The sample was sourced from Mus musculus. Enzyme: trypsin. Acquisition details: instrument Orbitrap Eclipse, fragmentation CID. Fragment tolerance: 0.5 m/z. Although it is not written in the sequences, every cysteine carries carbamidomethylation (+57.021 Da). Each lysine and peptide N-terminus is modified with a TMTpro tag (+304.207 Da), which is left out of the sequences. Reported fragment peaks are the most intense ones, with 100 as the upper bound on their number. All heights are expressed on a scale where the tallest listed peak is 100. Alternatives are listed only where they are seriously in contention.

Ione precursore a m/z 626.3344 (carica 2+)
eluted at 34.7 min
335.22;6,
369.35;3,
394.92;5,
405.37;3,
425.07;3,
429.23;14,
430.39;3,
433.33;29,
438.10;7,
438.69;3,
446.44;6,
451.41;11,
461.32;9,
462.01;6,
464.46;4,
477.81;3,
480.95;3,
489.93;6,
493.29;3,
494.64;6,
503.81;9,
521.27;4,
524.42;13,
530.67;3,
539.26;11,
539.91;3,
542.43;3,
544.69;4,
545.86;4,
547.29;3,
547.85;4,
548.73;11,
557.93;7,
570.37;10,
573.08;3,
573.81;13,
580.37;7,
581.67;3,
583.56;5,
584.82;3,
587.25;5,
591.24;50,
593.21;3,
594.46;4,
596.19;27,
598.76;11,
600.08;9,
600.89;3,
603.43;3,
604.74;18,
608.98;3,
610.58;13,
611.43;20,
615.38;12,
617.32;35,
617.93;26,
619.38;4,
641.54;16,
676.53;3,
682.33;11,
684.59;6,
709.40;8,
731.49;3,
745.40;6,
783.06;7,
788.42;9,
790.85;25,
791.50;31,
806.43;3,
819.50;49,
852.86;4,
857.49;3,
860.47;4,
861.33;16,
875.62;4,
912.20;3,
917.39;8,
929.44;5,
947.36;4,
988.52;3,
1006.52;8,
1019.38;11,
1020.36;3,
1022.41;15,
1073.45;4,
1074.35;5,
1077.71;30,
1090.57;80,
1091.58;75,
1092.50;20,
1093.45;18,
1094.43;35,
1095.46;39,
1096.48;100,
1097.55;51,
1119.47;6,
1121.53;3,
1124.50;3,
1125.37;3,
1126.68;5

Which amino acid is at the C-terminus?
Arginine (R).

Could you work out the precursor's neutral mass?
That works out to 1250.654 Da: (m/z − 1.00728) × 2.

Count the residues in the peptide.
Length: 8 residues.

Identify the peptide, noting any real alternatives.
  QHAFSMAR	98%

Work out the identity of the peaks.
y4 at 464.46; y5 at 611.43; y6 at 682.33; y7 at 819.50; b1 at 433.33; b2 at 570.37; b3 at 641.54; b4 at 788.42; b5 at 875.62; b6 at 1006.52; b7 at 1077.71; b5-18 at 857.49; b6-18 at 988.52; a1 at 405.37; a2 at 542.43; p-18^2+ at 617.32

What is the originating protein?
Synapsin-1 (Syn1, O88935), residues 187 to 194.

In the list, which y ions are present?
y4, y5, y6 and y7.

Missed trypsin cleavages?
There are none.